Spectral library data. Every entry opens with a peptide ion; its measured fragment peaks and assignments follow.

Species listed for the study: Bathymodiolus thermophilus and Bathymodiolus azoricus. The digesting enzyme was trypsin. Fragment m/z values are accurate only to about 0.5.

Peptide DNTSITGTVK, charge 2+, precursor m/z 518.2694
230.10 26 b2
246.28 11 y2
254.27 11
272.28 11
331.26 29 b3
395.02 22
400.27 19
401.18 12
404.43 26 y4
418.24 24 b4
419.12 14
445.14 10
448.83 12
487.69 22
491.80 14
496.23 14
497.36 13
499.56 47
500.57 128
501.43 20
505.41 75 y5
506.54 26 y5 isotope
509.41 999 precursor-H2O^2+
510.22 37
618.47 49 y6
619.51 11 y6 isotope
632.52 14
705.47 78 y7
706.61 20 y7 isotope
789.49 10
806.52 62 y8
807.54 18 y8 isotope
Probability correct: 0.99

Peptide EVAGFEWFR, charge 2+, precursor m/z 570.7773
175.08 62 y1
201.14 119 a2
282.30 130 b3-H2O
312.32 50
322.33 246 y2
339.39 272
405.15 64
408.61 43
411.36 67
441.48 41
456.77 398 y7^2+
457.40 306
458.37 261
459.39 49
471.71 43
472.34 88
486.20 407
487.37 67
489.83 58
498.41 81
499.53 84
500.26 49
504.50 79
505.59 77
508.29 455 y3
509.32 99 y3 isotope
526.39 111
535.34 64
536.44 49
542.37 44
543.44 140
550.52 57
552.45 267
553.33 261
554.29 76
555.34 76
556.91 55
561.69 174 precursor-H2O^2+
562.50 81
586.63 76
590.50 90
607.16 42
615.49 197
616.31 57
637.38 999 y4
638.38 286 y4 isotope
683.65 63
698.28 53
699.16 84
703.62 58
739.80 83
784.57 226 y5
785.76 112 y5 isotope
792.23 71
801.51 142 b7-H2O
804.97 63
841.50 179 y6
842.49 92 y6 isotope
879.72 54
912.49 320 y7
913.48 197 y7 isotope
927.65 46
948.56 89 b8-H2O
949.68 47 b8-H2O isotope
Probability correct: 0.99

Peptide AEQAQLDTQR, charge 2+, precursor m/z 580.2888
175.07 81 y1
201.13 75 b2
259.28 44
276.25 85
289.19 108
303.29 60 y2
311.27 60 b3-H2O
322.39 40
328.26 45
329.18 118 b3
357.29 48
400.22 170 b4
404.27 228 y3
405.34 44 y3 isotope
417.31 41
454.32 40
463.05 122
471.50 303
474.70 86
480.43 663 y8^2+
501.50 67
504.93 108
509.99 73
511.21 57
519.20 598 y4
520.26 153 y4 isotope
528.16 267 b5
529.33 55 b5 isotope
535.28 72
539.26 41
544.38 40
545.33 75
546.26 51
547.15 90
547.98 67
558.43 40
559.32 46
561.35 49
562.39 442
563.31 209
564.21 192
568.16 59
571.45 999 precursor-H2O^2+
572.18 126
623.38 48 b6-H2O
624.38 79 b6-NH3
632.39 458 y5
633.36 127 y5 isotope
641.28 344 b6
642.34 87 b6 isotope
648.25 45
743.42 39 y6-NH3
756.46 165 b7
760.43 372 y6
761.45 118 y6 isotope
814.41 44 y7-NH3
831.44 350 y7
832.51 122 y7 isotope
857.41 50 b8
948.42 89
959.53 130 y8
960.47 67 y8 isotope
985.56 73 b9
986.32 40
Probability correct: 0.99

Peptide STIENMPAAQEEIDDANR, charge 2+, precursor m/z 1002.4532
360.31 36 y3
475.26 33 y4
510.17 49
527.23 27 b5-H2O
528.27 60 b5-NH3
545.16 35
583.23 32
590.25 120 y5
591.32 35 y5 isotope
600.44 27
623.35 31
640.37 48
641.34 69
642.43 26
658.34 52 b6-H2O
659.39 68 b6-NH3
660.39 29 b6-NH3 isotope
665.16 54
676.33 148 b6
677.45 36 b6 isotope
703.44 65 y6
704.52 20 y6 isotope
730.57 58
808.62 21
832.43 61 y7
852.14 74
898.41 30 b9-NH3
908.75 87 y16^2+
915.59 35 b9
961.48 120 y8
962.47 84 y8 isotope
984.70 69
985.63 119
986.62 25
1043.55 31 b10
1071.61 22 y9-H2O
1072.46 30 y9-NH3
1089.46 132 y9
1090.49 58 y9 isotope
1160.58 144 y10
1161.59 86 y10 isotope
1162.46 29
1172.57 34 b11
1173.54 24 b11 isotope
1231.52 81 y11
1232.58 33 y11 isotope
1310.65 30 y12-H2O
1311.63 65 y12-NH3
1312.83 25
1328.63 999 y12
1329.63 640 y12 isotope
1330.68 170
1396.69 28 b13-H2O
1397.72 35 b13-NH3
1414.67 50 b13
1415.74 43 b13 isotope
1459.76 75 y13
1460.69 88
1461.63 36
1530.79 23
1573.70 38 y14
1574.84 42 y14 isotope
1645.83 21
1715.82 26 b16
Probability correct: 0.99